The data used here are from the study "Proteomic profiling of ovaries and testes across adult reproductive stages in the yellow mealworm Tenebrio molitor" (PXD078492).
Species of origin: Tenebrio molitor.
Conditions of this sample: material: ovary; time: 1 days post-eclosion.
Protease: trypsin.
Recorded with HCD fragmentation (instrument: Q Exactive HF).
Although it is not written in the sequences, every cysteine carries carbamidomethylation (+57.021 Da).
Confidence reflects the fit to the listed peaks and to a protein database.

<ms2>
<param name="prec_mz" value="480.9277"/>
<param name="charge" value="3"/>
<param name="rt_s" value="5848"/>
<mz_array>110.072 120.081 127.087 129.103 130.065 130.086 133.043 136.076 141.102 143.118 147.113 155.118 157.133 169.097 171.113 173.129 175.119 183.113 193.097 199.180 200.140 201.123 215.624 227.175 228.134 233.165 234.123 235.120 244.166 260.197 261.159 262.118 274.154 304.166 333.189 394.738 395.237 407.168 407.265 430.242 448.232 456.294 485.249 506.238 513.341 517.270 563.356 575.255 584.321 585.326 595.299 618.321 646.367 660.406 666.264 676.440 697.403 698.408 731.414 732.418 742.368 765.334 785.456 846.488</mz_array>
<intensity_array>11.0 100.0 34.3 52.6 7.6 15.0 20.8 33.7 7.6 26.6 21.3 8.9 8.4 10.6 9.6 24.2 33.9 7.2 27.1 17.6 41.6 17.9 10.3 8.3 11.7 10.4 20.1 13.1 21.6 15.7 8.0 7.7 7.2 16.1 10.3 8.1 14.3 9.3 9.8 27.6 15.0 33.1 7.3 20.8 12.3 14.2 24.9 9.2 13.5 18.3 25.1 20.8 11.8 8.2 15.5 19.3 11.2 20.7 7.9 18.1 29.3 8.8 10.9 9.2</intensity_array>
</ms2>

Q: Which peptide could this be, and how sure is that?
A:
1) HPDGVCVIGVFLK 0.99

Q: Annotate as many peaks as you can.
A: 147.113 (y1) | 260.197 (y2) | 407.265 (y3) | 563.356 (y5) | 676.440 (y6) | 235.120 (b2) | 407.168 (b4) | 506.238 (b5) | 666.264 (b6) | 765.334 (b7) | 129.103 (y1-H2O) | 130.086 (y1-NH3) | 304.166 (int GVF) | 110.072 (Imm-H) | 120.081 (Imm-F) | 133.043 (Imm-C(cam))

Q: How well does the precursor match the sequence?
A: +1.2 ppm, based on a calculated m/z of 480.9271.

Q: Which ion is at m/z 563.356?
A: At m/z 563.356 the ion is y5, which denotes the last 5 residues (GVFLK), charge 1+.